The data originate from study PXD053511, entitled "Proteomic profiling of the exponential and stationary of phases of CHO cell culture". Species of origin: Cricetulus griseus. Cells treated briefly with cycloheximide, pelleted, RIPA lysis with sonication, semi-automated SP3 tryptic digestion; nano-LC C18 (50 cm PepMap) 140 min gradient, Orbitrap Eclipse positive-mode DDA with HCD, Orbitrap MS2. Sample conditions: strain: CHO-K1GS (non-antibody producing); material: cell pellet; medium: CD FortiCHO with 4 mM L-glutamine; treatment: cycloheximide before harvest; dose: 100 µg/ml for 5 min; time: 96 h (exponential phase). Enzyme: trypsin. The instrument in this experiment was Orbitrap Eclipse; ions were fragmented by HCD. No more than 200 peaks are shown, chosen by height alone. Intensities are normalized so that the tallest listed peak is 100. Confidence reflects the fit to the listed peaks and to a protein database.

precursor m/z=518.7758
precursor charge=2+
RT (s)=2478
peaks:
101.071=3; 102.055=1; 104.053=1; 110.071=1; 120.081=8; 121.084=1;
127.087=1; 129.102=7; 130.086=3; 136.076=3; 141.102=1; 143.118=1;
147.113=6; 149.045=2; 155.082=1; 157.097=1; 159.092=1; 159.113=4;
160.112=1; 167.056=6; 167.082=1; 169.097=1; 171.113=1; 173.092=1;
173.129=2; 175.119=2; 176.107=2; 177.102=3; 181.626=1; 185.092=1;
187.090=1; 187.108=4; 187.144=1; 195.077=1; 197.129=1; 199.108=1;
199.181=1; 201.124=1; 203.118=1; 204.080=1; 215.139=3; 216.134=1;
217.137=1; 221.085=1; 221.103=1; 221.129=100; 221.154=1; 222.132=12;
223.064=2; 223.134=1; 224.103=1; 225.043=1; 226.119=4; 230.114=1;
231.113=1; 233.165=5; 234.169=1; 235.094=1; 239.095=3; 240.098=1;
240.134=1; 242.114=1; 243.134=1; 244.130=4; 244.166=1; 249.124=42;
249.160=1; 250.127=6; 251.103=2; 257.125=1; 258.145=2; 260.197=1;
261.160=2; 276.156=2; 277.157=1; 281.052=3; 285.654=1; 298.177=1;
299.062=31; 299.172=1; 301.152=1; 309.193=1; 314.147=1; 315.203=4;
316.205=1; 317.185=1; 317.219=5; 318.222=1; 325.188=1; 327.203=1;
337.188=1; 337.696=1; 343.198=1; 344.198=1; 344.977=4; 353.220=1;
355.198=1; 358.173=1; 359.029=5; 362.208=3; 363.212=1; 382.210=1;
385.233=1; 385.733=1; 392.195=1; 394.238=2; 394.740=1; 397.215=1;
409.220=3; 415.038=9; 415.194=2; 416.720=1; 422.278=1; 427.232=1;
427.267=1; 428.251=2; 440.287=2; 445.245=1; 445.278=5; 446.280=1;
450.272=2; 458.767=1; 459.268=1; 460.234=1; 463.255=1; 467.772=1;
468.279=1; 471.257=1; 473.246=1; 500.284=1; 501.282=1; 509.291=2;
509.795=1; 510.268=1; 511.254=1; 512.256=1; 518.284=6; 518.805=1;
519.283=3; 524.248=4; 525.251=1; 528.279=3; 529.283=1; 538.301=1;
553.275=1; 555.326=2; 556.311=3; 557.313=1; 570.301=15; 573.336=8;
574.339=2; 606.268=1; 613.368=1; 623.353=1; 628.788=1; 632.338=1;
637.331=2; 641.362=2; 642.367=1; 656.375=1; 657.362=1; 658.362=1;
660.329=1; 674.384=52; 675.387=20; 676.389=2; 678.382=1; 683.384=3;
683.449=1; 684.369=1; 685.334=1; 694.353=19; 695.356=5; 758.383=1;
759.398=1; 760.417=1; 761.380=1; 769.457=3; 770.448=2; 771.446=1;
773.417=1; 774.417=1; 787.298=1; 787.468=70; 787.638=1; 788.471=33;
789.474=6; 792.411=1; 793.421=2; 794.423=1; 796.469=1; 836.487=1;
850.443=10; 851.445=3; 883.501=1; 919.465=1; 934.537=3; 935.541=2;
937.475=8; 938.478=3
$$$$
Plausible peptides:
* VSGVGIDYAR (90%)
Modified residues: none | Molecular formula: C45H73N13O15 | Calculated mass: 1035.5349 Da | Mass error: +2.1 ppm | Bond coverage: 8 of 9 | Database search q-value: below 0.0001 | Protein: Thrombospondin-3 (Thbs3, G3HC49) | Residues: 353-362 | Residues whose order the peaks leave open: Y8-A9
Marked peaks:
imm. Y: 136.076
a2: 159.113
b2-H2O: 169.097
y1: 175.119
b2: 187.108
a3: 216.134
b3-H2O: 226.119
b3: 244.130
a4: 315.203
a4 isotope: 316.205
b4-H2O: 325.188
b4: 343.198
b5-H2O: 382.210
y3-NH3: 392.195
y7(2+): 397.215
y3: 409.220
y8-H2O(2+): 416.720
y9-H2O(2+): 460.234
prec-NH3(2+): 510.268
y4: 524.248
y4 isotope: 525.251
y5: 637.331
y6: 694.353
y6 isotope: 695.356
y7: 793.421
y7 isotope: 794.423
y8: 850.443
y8 isotope: 851.445
y9-H2O: 919.465
y9: 937.475
y9 isotope: 938.478
Likely co-fragmented peptide: TFITQQGIK [z=2] - y1 147.113, b2 249.124, y2 260.197, y3 317.219, b3 362.208, y4 445.278, b4 463.255, y5 573.336, y6 674.384, y7 787.468, y8 934.537